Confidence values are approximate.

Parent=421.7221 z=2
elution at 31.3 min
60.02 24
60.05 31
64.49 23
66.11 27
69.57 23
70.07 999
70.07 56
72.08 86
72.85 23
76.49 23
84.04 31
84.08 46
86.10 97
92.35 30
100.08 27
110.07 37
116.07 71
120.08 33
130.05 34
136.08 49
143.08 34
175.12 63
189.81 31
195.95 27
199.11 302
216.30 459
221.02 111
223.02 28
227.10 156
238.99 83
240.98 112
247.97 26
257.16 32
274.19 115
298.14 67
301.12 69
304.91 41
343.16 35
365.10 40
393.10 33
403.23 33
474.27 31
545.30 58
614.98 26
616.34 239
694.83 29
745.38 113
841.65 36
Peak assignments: y(1) +R (175.12), y(2) +V (274.19), y(3) +E (403.23), y(4) +A (474.27), y(5) +A (545.30), y(6) +A (616.34), y(7) +E (745.38), b(2) +PE (227.10), b(3) +A (298.14), y(2)-NH3 (257.16), a(2) (199.11), int AA (143.08), int EAAA (343.16), imm. P (70.07), imm. V (72.08), imm. E-H2O (84.04)
Top hit: PEAAAEVR (99%)
Modifications: none | Formula: C35H59N11O13 | Intensity explained: 57% | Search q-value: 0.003 | From protein: Pupal cuticle protein Edg-78E (HERILL_LOCUS13156, A0A7R8V1D0) | Protein's organism: Hermetia illucens | Measured neutral mass: 841.430 Da

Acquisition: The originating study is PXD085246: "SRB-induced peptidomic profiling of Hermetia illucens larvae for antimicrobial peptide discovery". organism=Hermetia illucens. Conditions of this sample: material: whole larvae; time: fifth-instar larvae, 24 h after challenge; treatment: untreated control; extract: 8 M urea lysate, ultrafiltration filtrate (peptides). There was no protease digestion in this experiment. Instrument: Q Exactive HF-X (fragmentation by HCD).